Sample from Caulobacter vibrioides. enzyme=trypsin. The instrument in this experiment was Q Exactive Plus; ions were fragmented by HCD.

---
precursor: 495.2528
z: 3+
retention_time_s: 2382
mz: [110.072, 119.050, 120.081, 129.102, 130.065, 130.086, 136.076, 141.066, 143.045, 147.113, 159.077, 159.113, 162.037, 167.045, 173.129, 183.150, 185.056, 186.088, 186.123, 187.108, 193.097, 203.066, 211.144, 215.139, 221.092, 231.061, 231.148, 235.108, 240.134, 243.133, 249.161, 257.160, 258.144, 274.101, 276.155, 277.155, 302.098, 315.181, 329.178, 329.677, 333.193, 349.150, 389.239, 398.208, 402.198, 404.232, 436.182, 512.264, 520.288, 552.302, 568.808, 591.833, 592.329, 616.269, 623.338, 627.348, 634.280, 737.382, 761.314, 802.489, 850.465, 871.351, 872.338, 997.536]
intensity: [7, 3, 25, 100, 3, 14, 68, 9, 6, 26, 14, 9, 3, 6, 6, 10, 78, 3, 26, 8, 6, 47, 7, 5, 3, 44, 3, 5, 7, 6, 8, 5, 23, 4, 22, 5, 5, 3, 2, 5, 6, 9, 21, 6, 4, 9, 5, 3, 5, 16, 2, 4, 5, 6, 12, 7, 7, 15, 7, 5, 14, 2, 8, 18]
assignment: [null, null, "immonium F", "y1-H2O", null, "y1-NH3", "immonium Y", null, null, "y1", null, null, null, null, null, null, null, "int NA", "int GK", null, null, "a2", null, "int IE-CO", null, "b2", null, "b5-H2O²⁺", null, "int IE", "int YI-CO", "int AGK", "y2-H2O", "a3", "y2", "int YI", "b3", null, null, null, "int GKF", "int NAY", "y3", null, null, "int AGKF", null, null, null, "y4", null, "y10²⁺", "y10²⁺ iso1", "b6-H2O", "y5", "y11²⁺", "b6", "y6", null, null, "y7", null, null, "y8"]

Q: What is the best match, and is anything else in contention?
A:
#1 DDAGKFLNAYIEK | 0.99

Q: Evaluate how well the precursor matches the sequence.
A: Since the calculated m/z is 495.2524, the error works out to +0.7 ppm.

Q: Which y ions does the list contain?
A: y1, y2, y3, y4, y5, y6, y7, y8, y10 and y11.